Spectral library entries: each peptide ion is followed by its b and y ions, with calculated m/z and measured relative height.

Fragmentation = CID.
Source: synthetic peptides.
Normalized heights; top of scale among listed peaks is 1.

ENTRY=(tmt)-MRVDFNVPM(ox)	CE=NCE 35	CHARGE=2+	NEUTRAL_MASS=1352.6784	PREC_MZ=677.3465
#mz	relative abundance	annotation
263.106	0.57	y(2)
366.207	0.09	b(4)(2+)
496.763	0.26	b(6)(2+)
546.297	0.43	b(7)(2+)
594.823	0.35	b(8)(2+)
623.286	0.13	y(5)
731.407	0.30	b(4)
992.518	0.09	b(6)
993.482	0.09	y(8)
1091.587	1.00	b(7)
//

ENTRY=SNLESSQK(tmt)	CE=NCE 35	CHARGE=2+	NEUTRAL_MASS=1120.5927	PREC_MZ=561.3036
#mz	relative abundance	annotation
202.082	0.16	b(2)
315.166	0.25	b(3)
339.703	0.04	y(4)(2+)
376.276	0.89	y(1)
404.224	0.05	y(5)(2+)
444.209	0.48	b(4)
460.766	0.38	y(6)(2+)
504.334	0.55	y(2)
531.241	0.31	b(5)
591.366	0.46	y(3)
618.273	0.16	b(6)
678.398	1.00	y(4)
746.332	0.36	b(7)
807.441	0.52	y(5)
920.525	0.09	y(6)
//

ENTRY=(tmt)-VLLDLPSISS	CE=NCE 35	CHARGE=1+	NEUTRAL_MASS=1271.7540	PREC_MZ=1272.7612
#mz	relative abundance	annotation
442.323	0.10	b(2)
490.251	0.02	y(5)
555.407	0.13	b(3)
603.335	0.01	y(6)
670.434	1.00	b(4)
783.518	0.69	b(5)
880.570	0.03	b(6)
944.530	0.02	y(9)
967.603	0.08	b(7)
1080.687	0.08	b(8)
1167.719	0.03	b(9)
//

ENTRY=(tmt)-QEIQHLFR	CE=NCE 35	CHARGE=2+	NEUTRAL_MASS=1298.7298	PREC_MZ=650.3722
#mz	relative abundance	annotation
286.669	0.02	y(4)(2+)
322.187	0.09	y(2)
358.229	0.41	b(1)
433.240	1.00	b(5)(2+)
435.271	0.12	y(3)
471.761	0.02	y(7)(2+)
487.271	0.80	b(2)
489.782	0.62	b(6)(2+)
563.316	0.32	b(7)(2+)
572.330	0.41	y(4)
600.355	0.44	b(3)
700.389	0.36	y(5)
728.414	0.98	b(4)
813.473	0.95	y(6)
865.473	0.47	b(5)
942.516	0.71	y(7)
978.557	0.41	b(6)
1125.625	0.65	b(7)
//

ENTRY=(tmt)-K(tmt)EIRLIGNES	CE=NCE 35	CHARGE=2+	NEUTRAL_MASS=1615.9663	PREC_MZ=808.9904
#mz	relative abundance	annotation
519.241	0.02	y(5)
549.874	0.16	b(5)(2+)
587.428	0.18	b(1)
606.416	0.25	b(6)(2+)
632.325	0.02	y(6)
634.926	0.09	b(7)(2+)
691.948	0.23	b(8)(2+)
716.471	0.51	b(2)
756.469	1.00	b(9)(2+)
788.426	0.12	y(7)
829.555	0.05	b(3)
901.510	0.63	y(8)
985.656	0.04	b(4)
1030.553	0.11	y(9)
1098.740	0.02	b(5)
1211.824	0.04	b(6)
1268.845	0.01	b(7)
//

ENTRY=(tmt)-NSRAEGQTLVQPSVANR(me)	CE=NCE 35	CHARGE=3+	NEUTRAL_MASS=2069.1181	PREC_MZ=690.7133
#mz	relative abundance	annotation
280.661	0.02	y(5)(2+)
294.177	0.02	b(3)(2+)
329.695	0.08	b(4)(2+)
344.213	0.02	b(1)
374.215	0.05	y(3)
394.217	0.18	b(5)(2+)
422.727	0.01	b(6)(2+)
431.245	0.02	b(2)
473.283	0.07	y(4)
486.757	0.06	b(7)(2+)
499.293	0.01	y(9)(2+)
537.281	0.32	b(8)(2+)
560.315	0.11	y(5)
587.346	0.01	b(3)
593.823	0.81	b(9)(2+)
613.846	0.01	y(11)(2+)
642.357	0.05	y(12)(2+)
643.357	0.61	b(10)(2+)
657.368	1.00	y(6)
658.383	0.44	b(4)
706.878	0.01	y(13)(2+)
707.386	0.85	b(11)(2+)
755.912	0.02	b(12)(2+)
785.426	0.25	y(7)
787.426	0.05	b(5)
799.428	0.07	b(13)(2+)
844.447	0.01	b(6)
848.963	0.09	b(14)(2+)
863.963	0.04	y(16)(2+)
884.495	0.32	y(8)
941.503	0.22	b(16)(2+)
972.506	0.04	b(7)
997.579	0.07	y(9)
1073.554	0.03	b(8)
1098.627	0.02	y(10)
1186.638	0.07	b(9)
1283.707	0.06	y(12)
1285.706	0.12	b(10)
1413.765	0.08	b(11)
//

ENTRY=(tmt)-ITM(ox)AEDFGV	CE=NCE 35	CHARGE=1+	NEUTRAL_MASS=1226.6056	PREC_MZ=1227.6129
#mz	relative abundance	annotation
444.302	0.16	b(2)
591.337	0.07	b(3)
637.283	0.01	y(6)
662.374	0.11	b(4)
784.318	0.04	y(7)
791.417	0.18	b(5)
885.366	0.03	y(8)
906.444	1.00	b(6)
1053.512	0.69	b(7)
1110.534	0.57	b(8)
//

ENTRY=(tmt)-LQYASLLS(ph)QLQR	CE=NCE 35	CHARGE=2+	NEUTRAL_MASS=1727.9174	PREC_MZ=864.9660
#mz	relative abundance	annotation
303.178	0.12	y(2)
343.254	0.42	b(1)
412.705	0.49	y(6)(2+)
416.262	0.22	y(3)
469.247	0.04	y(7)(2+)
471.313	0.50	b(2)
512.763	0.08	y(8)(2+)
544.320	1.00	y(4)
548.282	0.01	y(9)(2+)
629.813	0.04	y(10)(2+)
634.376	0.44	b(3)
705.413	0.79	b(4)
711.319	0.30	y(5)
792.445	0.53	b(5)
824.403	0.35	y(6)
905.529	0.41	b(6)
937.487	0.07	y(7)
1018.613	0.57	b(7)
1024.519	0.27	y(8)
1095.556	0.22	y(9)
1185.612	0.17	b(8)
1258.619	0.16	y(10)
1313.670	0.02	b(9)
1386.678	0.18	y(11)
1426.754	0.14	b(10)
1554.813	0.22	b(11)
//